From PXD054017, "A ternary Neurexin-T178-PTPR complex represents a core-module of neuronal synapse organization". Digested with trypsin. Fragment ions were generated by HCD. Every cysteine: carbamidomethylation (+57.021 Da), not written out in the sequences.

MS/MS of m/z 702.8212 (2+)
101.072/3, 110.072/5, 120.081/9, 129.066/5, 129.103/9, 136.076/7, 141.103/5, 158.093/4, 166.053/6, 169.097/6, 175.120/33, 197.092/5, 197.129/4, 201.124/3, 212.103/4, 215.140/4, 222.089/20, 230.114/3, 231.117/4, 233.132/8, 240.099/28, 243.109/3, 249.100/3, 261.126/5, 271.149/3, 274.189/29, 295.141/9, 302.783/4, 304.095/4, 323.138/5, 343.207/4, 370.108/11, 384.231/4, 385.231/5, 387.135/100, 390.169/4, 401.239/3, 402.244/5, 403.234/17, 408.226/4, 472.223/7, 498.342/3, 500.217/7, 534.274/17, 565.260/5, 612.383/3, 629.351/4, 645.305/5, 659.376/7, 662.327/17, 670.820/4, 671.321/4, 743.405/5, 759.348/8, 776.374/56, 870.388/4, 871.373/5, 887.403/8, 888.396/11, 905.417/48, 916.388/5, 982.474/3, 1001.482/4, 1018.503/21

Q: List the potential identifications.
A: [-17.0265]-QQM[+15.9949]LENQMEVR
Confidence: confident, 99%
Could also be: none

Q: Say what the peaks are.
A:
mz,ion
101.072,immonium Q
158.093,y1-NH3+
175.120,y1+
212.103,a2+
222.089,b2-H2O+
233.132,int(M[+15.9949]L-CO)
240.099,b2+
243.109,int(NQ)
261.126,int(M[+15.9949]L)
274.189,y2+
323.138,b3-CH4SO+
370.108,b3-NH3+
387.135,b3+
390.169,int(M[+15.9949]LE)
403.234,y3+
472.223,a4+
500.217,b4+
534.274,y4+
565.260,b5-CH4SO+
645.305,y5-NH3+
662.327,y5+
670.820,precursor-CH4SO++
671.321,precursor-CH4SO++ M+1
759.348,y6-NH3+
776.374,y6+
871.373,b7+
887.403,y7-H2O+
888.396,y7-NH3+
905.417,y7+
1001.482,y8-NH3+
1018.503,y8+

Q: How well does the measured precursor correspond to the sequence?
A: The calculated value is m/z 702.8159, and the resulting error is +7.5 ppm.